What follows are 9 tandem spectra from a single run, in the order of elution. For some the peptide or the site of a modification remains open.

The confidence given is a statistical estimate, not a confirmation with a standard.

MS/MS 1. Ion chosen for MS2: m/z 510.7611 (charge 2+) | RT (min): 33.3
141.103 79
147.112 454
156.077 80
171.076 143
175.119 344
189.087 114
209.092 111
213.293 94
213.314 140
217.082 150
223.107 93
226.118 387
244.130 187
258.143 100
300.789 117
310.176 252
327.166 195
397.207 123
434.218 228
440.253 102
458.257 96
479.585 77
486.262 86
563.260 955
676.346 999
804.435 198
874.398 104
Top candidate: TDKLEVC[Carbamidomethyl]R (confidence 85%)
Modified residues: carbamidomethylation on C7; Calculated monoisotopic mass: 1019.5070 Da; Intensity explained: 59%; Observed mass: 1019.508 Da
Peaks accounted for:
676.346	y5
563.260	y4
175.119	y1
434.218	y3
804.435	y6
327.166	b3-H2O
244.130	int DK
217.082	b2
189.087	a2
440.253	b4-H2O
458.257	b4

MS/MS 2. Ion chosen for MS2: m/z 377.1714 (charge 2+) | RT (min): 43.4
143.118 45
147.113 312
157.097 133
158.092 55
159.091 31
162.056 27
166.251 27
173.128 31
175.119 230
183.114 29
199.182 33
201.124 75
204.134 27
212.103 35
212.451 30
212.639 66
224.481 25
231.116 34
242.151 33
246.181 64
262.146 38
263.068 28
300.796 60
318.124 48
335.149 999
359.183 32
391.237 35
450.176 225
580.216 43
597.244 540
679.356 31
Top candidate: none found
Observed mass: 752.328 Da

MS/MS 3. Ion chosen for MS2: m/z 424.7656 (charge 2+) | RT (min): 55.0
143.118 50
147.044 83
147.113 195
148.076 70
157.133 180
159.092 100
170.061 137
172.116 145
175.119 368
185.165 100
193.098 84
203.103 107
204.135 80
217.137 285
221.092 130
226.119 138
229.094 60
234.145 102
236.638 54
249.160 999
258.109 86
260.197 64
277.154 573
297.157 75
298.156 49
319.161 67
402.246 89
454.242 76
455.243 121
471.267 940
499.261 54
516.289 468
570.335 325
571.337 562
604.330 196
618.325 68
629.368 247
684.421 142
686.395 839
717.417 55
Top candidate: unknown
Observed mass: 847.517 Da

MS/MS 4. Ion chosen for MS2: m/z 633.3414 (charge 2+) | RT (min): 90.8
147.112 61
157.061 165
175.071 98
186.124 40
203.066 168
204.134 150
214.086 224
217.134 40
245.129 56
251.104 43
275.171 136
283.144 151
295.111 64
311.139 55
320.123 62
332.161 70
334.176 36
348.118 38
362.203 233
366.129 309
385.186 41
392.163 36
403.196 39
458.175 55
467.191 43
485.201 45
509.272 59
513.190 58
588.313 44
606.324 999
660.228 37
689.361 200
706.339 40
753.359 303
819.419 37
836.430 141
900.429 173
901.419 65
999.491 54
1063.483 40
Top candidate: SVFILGASGETGK (confidence 70%)
Observed mass: 1264.668 Da
Peaks accounted for:
204.134	y2
147.112	y1
706.339	y8
186.124	y2-H2O
819.419	y9
334.176	b3
Likely interfering peptide: SDYFM[Oxidation]PFSAGK (2+), giving b2 203.066, y3 275.171, y4 362.203, b3 366.129, y5 509.272, y6 606.324, y7 753.359, y8 900.429

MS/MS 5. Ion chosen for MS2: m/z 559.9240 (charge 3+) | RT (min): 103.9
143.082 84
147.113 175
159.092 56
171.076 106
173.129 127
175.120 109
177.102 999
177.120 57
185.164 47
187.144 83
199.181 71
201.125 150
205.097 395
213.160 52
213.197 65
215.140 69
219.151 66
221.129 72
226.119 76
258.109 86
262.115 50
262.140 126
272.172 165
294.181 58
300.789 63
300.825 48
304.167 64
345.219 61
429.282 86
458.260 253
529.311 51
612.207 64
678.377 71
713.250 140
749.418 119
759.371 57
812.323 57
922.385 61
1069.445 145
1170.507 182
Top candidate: unknown
Observed mass: 1676.750 Da

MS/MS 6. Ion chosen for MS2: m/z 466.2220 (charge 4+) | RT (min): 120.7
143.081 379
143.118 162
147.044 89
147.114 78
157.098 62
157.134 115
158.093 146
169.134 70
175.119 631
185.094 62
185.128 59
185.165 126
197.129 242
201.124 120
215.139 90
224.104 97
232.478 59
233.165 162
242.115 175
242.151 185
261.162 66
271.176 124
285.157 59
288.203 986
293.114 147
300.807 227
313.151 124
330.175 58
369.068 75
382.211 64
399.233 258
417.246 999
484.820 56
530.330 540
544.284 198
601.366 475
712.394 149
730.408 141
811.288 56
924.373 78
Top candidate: no confident match
Observed mass: 1860.859 Da

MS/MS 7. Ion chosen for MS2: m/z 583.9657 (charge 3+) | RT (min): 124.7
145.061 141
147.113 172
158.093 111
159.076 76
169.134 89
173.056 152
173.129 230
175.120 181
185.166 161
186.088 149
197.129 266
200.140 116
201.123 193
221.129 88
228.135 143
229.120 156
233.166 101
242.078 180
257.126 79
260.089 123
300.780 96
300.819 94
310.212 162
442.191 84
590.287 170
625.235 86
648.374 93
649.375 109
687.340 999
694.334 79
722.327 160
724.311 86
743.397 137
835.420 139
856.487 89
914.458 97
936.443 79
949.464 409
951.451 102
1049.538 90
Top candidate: none found
Observed mass: 1748.875 Da

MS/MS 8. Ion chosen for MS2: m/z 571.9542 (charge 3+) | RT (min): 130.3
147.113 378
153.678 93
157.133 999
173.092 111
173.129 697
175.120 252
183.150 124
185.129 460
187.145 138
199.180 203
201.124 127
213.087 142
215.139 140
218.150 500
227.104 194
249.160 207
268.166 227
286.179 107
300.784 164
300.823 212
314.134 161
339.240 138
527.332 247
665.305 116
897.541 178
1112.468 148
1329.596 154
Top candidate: no peptide assigned
Observed mass: 1712.841 Da

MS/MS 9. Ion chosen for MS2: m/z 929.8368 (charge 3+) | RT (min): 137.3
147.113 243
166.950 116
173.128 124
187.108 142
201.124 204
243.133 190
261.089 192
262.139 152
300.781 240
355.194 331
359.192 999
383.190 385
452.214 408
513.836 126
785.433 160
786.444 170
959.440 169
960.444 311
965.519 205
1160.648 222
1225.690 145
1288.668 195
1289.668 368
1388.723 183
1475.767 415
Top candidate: unidentified
Observed mass: 2786.489 Da

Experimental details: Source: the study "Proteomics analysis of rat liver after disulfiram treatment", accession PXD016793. Source organism: Rattus norvegicus. The sample: strain: Sprague-Dawley; material: liver; treatment: disulfiram; dose: 100 mg/kg body weight; medium: standard diet; time: 12 weeks. Digest: trypsin. For these measurements the instrument was Q Exactive and fragmentation was done by HCD.